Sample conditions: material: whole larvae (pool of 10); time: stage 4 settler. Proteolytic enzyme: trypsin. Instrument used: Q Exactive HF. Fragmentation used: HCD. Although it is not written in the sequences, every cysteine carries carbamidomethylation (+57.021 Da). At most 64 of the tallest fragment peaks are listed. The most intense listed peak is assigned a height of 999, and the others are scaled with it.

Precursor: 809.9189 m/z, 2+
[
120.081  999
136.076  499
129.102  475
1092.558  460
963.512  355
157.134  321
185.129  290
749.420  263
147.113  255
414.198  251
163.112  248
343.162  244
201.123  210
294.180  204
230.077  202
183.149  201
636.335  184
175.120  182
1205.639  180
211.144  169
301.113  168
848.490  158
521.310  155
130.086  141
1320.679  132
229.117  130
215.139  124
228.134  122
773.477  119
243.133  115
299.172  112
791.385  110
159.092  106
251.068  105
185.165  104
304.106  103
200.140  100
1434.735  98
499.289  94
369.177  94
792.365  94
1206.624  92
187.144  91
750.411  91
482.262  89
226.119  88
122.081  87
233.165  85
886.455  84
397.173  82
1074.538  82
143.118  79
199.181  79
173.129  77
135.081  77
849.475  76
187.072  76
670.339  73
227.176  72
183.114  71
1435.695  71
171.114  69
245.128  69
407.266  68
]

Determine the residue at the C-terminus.
The residue is lysine (K).

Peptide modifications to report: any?
None to report.

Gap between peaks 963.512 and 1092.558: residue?
Difference 129.046, in line with glutamate (E) (residue mass 129.043).

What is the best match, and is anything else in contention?
1) LANDLEDVLDNIFK (confidence 0.99)

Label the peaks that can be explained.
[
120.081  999 immonium F
136.076  499 ?
129.102  475 y1-H2O
1092.558  460 y9
963.512  355 y8
157.134  321 a2
185.129  290 b2
749.420  263 y6
147.113  255 y1
414.198  251 b4
163.112  248 ?
343.162  244 internal-NDL
201.123  210 internal-DL-CO
294.180  204 y2
230.077  202 internal-ND
183.149  201 ?
636.335  184 y5
175.120  182 ?
1205.639  180 y10
211.144  169 ?
301.113  168 internal-AND
848.490  158 y7
521.310  155 y4
130.086  141 y1-NH3
1320.679  132 y11
229.117  130 internal-DL
215.139  124 internal-LE-CO
228.134  122 internal-NI
773.477  119 ?
243.133  115 internal-LE
299.172  112 b3
791.385  110 ?
159.092  106 ?
251.068  105 ?
185.165  104 ?
304.106  103 ?
200.140  100 internal-NI-CO
1434.735  98 ?
499.289  94 ?
369.177  94 ?
792.365  94 ?
1206.624  92 ?
187.144  91 ?
750.411  91 ?
482.262  89 y8 2+
226.119  88 ?
122.081  87 ?
233.165  85 ?
886.455  84 ?
397.173  82 b4-NH3
1074.538  82 y9-H2O
143.118  79 ?
199.181  79 ?
173.129  77 ?
135.081  77 ?
849.475  76 ?
187.072  76 ?
670.339  73 ?
227.176  72 ?
183.114  71 ?
1435.695  71 ?
171.114  69 ?
245.128  69 ?
407.266  68 y3
]

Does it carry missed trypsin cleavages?
Missed sites: 0.

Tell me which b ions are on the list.
b2, b3 and b4.

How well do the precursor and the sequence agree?
The error is -1.1 ppm, given a calculated m/z of 809.9198.

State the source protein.
SEA domain-containing protein (PMEA_00009563, A0AAU9WRV7, Pocillopora meandrina), residues 465 to 478.